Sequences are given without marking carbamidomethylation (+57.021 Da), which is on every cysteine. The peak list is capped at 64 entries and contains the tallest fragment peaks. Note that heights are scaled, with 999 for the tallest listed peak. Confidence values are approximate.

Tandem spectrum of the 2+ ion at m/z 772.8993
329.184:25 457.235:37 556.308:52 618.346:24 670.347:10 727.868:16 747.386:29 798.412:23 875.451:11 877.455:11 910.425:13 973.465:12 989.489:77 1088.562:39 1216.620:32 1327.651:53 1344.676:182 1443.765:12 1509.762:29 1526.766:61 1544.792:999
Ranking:
#1 TVQQVNQEK(+86.04)QEK (good)
Error: -0.1 ppm
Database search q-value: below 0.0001
Precursor neutral mass: 1543.784 Da
Marked peaks:
- 618.346: y(4)
- 747.386: y(5)
- 875.451: y(6)
- 989.489: y(7)
- 1088.562: y(8)
- 1216.620: y(9)
- 1344.676: y(10)
- 1443.765: y(11)
- 329.184: b(3)
- 457.235: b(4)
- 556.308: b(5)
- 670.347: b(6)
- 798.412: b(7)
- 1327.651: y(10)-NH3
- 910.425: b(8)-NH3
- 1544.792: precursor

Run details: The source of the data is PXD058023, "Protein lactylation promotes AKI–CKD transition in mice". Source species: Mus musculus. Proteolysis was carried out with trypsin. Instrument = timsTOF Pro. Charge deconvolution was applied to those fragments whose charge was readable.